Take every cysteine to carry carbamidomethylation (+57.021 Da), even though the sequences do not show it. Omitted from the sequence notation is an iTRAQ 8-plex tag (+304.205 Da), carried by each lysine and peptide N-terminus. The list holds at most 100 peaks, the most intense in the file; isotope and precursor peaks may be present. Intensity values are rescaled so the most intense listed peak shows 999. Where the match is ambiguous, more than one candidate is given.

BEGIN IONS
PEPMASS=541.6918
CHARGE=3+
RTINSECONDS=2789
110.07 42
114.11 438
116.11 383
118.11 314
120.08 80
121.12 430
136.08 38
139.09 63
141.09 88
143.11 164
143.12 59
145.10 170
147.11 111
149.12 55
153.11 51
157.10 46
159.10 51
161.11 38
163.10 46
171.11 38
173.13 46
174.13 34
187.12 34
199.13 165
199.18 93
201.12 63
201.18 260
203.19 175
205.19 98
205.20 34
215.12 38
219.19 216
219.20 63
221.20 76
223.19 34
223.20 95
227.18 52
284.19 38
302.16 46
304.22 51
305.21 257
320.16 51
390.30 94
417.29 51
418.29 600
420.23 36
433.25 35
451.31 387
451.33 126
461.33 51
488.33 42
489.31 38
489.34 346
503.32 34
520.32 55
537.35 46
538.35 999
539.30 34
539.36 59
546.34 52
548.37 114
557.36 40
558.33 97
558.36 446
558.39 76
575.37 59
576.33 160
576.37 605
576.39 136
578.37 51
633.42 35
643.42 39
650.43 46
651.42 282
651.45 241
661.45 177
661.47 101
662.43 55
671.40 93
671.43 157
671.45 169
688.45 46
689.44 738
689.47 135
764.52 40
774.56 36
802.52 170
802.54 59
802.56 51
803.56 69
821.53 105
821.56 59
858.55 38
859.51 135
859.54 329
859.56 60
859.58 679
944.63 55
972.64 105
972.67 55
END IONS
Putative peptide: IASLLGLLSK (confidence 0.99)
Molecular formula: C61[13C]14H135N17[15N]2O19 | Monoisotopic mass: 1622.0592 Da | Precursor mass error: -3.5 ppm | Bonds covered: 9 of 9 | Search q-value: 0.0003 | Protein's organism: Felis catus | Precursor neutral mass: 1622.054 Da
Peak annotations: 114.11 reporter ion, 116.11 reporter ion, 118.11 reporter ion, 121.12 reporter ion, 171.11 int(LG), 173.13 int(SL-CO), 199.18 int(LL-CO), 201.12 int(SL), 227.18 int(LL), 305.21 whole tag, 390.30 a1, 418.29 b1, 451.31 y1, 461.33 a2, 489.34 b2, 538.35 y2, 539.36 y2 iso1, 548.37 a3, 558.36 b3-H2O, 576.37 b3, 633.42 y3-H2O, 651.42 y3, 671.43 b4-H2O, 689.44 b4, 764.52 y4, 802.54 b5, 821.53 y5, 859.56 b6, 972.64 b7

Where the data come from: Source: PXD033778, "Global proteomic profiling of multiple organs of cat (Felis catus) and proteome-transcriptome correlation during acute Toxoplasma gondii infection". The sample was prepared from Felis catus. Sample details: time: 7 days post-infection. Cleaved with trypsin. Which instrument? TripleTOF 5600.